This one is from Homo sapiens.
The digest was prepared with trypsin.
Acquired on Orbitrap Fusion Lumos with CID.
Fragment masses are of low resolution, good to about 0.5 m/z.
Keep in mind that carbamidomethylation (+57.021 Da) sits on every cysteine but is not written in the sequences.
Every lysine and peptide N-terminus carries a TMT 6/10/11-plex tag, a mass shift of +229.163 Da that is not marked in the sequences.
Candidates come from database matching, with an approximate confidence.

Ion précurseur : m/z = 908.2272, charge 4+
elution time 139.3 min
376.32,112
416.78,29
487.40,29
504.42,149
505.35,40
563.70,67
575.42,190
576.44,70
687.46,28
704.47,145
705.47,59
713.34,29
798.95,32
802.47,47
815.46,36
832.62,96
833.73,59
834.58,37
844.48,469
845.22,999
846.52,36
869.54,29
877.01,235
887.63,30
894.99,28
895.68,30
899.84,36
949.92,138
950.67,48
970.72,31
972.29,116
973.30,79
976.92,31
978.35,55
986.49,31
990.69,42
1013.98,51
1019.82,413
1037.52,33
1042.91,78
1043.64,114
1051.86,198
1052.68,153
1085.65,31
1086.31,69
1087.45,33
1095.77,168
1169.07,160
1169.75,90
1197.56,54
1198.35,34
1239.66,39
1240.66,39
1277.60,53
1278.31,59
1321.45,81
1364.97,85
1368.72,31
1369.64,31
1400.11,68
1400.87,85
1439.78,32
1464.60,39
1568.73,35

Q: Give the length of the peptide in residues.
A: 28 residues long.

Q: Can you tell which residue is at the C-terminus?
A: K, lysine.

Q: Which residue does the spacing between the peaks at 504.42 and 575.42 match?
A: The two peaks differ by 71.00; this matches alanine (A), residue mass 71.04.

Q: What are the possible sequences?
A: SQSNGVLATENKPLGFSFGCSSAQEAQK
Estimated probability: 99%
Not ruled out: none found

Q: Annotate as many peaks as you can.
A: 376.32 y1, 416.78 y5++, 487.40 y2-NH3, 504.42 y2, 505.35 y2 13C, 575.42 y3, 576.44 y3 13C, 687.46 y4-NH3, 704.47 y4, 705.47 y4 13C, 802.47 b6, 815.46 y5-NH3, 832.62 y5, 833.73 y5 13C, 844.48 b12++, 949.92 b14++, 972.29 y16++, 986.49 b8, 990.69 y7, 1051.86 b16++, 1169.07 b18++

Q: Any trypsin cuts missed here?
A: None were missed.

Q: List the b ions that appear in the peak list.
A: b6, b8, b12, b14, b16 and b18.